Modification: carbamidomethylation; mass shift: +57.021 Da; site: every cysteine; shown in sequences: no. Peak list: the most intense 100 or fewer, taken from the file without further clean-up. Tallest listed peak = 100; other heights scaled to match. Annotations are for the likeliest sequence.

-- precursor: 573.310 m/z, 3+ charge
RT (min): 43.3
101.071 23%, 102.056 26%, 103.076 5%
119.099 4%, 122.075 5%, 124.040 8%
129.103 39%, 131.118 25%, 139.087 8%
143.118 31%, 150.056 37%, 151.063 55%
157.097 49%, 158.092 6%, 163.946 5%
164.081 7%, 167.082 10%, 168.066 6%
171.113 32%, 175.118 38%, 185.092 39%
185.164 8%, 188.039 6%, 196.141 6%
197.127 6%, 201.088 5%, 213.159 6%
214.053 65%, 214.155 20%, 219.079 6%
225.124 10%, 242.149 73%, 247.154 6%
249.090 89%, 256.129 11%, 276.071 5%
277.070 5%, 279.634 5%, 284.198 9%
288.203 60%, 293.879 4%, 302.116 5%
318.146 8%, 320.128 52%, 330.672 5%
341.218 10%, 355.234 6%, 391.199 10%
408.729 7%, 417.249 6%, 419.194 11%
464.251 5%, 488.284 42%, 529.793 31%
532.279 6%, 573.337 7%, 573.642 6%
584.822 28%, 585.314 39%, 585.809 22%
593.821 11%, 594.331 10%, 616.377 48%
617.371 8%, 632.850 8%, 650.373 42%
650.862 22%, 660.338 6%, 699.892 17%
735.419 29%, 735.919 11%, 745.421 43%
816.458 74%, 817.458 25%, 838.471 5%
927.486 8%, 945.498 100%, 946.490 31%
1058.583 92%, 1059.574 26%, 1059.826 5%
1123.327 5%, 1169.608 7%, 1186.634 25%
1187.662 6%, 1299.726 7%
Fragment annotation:
175.118: y1+
288.203: y2+
417.249: y3+
488.284: y4+
616.377: y5+
745.421: y6+
816.458: y7+
408.729: y7++
945.498: y8+
1058.583: y9+
529.793: y9++
1186.634: y10+
593.821: y10++
1299.726: y11+
650.373: y11++
699.892: y12++
735.419: y13++
249.090: b2+
320.128: b3+
419.194: b4+
532.279: b5+
660.338: b6+
158.092: y1-NH3+
927.486: y8-H2O+
464.251: y8-H2O++
1169.608: y10-NH3+
584.822: y10-H2O++
585.314: y10-NH3++
185.092: b2-CH4SO+
256.129: b3-CH4SO+
302.116: b3-H2O+
838.471: b8-CH4SO+
391.199: a4+
143.118: internal AV-CO
171.113: internal AV
185.164: internal VL-CO
201.088: internal EA
213.159: internal VL
214.155: internal LQ-CO
219.079: internal M[Oxidation]A
242.149: internal LQ
284.198: internal AVL
318.146: internal M[Oxidation]AV
341.218: internal VLQ
355.234: internal LQI
101.071: Imm-Q
102.056: Imm-E
735.919: y13++ 13C
817.458: y7+ 13C
Interpretation: TM[Oxidation]AVLQIEAEKAELR
Match confidence: 0.99
Chemical formula: C73H128N20O25S; Monoisotopic mass: 1716.9080 Da; Share of listed intensity explained: 71%; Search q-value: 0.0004; Species: Homo sapiens

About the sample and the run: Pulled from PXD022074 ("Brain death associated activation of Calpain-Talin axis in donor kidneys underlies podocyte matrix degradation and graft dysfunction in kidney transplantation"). Sample organism: Homo sapiens. Conditions of this sample: run type: fraction series; material: kidney cortex biopsy, pooled; fraction: gel slice 22. Proteolytic enzyme: trypsin. Data were collected on Q Exactive HF.